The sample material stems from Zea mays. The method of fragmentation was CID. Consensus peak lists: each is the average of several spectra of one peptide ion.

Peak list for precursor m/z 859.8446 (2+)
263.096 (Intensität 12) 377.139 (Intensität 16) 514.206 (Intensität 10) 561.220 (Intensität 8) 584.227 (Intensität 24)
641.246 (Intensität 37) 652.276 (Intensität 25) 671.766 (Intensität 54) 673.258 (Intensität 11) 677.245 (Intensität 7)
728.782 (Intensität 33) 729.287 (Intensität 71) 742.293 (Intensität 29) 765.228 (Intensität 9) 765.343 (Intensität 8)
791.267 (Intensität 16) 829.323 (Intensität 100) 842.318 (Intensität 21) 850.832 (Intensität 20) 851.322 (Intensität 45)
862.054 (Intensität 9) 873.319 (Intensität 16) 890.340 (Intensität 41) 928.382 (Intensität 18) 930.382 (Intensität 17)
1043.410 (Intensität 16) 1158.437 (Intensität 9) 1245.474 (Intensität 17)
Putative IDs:
- FDNPSDDVSTGMMM[Oxidation]R: possible
- FDNPSDDVSTGMM[Oxidation]MR: unlikely
- FDNPSDDVSTGM[Oxidation]MMR: unlikely
The peaks do not settle the modification site.
Peak identities (top candidate): 263.10: b2, 377.14: b3, 514.21: int PSDDV, 561.22: b5, 584.23: y4, 641.25: y5, 671.77: y12^2, 728.78: y13^2, 742.29: y6, 791.27: b7, 829.32: y7, 850.83: precursor-18^2, 851.32: precursor-17^2, 873.32: b8-17, 890.34: b8, 928.38: y8, 1043.41: y9, 1158.44: y10, 1245.47: y11